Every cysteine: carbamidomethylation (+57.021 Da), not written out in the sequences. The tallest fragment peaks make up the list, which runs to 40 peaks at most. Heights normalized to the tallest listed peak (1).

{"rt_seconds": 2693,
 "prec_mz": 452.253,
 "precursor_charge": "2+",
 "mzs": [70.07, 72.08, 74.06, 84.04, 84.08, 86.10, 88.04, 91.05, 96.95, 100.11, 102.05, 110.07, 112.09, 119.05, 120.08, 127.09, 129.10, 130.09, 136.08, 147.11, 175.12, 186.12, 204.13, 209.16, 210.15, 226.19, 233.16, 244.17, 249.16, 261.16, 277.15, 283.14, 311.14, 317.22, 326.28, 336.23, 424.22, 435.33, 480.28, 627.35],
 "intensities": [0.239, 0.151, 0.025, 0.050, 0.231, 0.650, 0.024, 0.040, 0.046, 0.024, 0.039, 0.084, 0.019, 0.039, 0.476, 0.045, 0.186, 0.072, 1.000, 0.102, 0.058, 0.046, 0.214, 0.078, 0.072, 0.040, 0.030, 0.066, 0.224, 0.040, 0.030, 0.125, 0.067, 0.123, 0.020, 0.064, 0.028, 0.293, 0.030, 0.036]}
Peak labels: 147.11: y1; 204.13: y2; 317.22: y3; 480.28: y4; 627.35: y5; 277.15: b2; 424.22: b3; 129.10: y1-H2O; 130.09: y1-NH3; 186.12: y2-H2O; 249.16: a2; 233.16: internal-LF-CO; 261.16: internal-LF; 283.14: internal-FY-CO; 311.14: internal-FY; 84.08: immonium K-NH3; 86.10: immonium L/I; 120.08: immonium F; 136.08: immonium Y
Possible peptides: {"YLFYLGK": "99%"}
Modifications: none
Share of listed intensity explained: 71%
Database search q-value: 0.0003
Precursor neutral mass: 902.491 Da
Order not shown by the fragments: Y1-L2

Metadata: Proteins were digested with trypsin. Dissociation method: HCD.